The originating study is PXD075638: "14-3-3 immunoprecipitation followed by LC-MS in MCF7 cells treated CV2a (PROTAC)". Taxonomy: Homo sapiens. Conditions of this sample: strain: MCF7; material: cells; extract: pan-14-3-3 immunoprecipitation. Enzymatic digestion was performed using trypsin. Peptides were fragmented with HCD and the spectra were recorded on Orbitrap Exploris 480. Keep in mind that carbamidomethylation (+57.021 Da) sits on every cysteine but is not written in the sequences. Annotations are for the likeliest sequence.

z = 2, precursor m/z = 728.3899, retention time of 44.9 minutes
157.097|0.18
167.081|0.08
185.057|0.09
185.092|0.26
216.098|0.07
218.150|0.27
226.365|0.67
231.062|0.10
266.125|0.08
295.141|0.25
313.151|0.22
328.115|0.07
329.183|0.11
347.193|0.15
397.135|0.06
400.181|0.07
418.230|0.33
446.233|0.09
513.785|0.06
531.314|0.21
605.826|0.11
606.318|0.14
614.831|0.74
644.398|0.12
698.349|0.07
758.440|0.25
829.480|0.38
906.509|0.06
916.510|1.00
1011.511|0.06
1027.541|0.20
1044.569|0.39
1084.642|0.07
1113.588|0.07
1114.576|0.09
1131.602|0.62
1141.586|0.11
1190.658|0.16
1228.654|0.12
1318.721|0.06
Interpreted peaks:
446.233 y4+
906.509 y8+
1190.658 y11+
1318.721 y12+
266.125 b2+
Shortlist:
1. HQGNLFTLVPSSR, probability 0.90
Modified residues: none
Monoisotopic mass: 1454.7630 Da
Cleavages seen: 4 of 12
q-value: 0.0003
Precursor neutral mass: 1454.765 Da
Order not shown by the fragments: G3-L5, F6-V9, P10-R13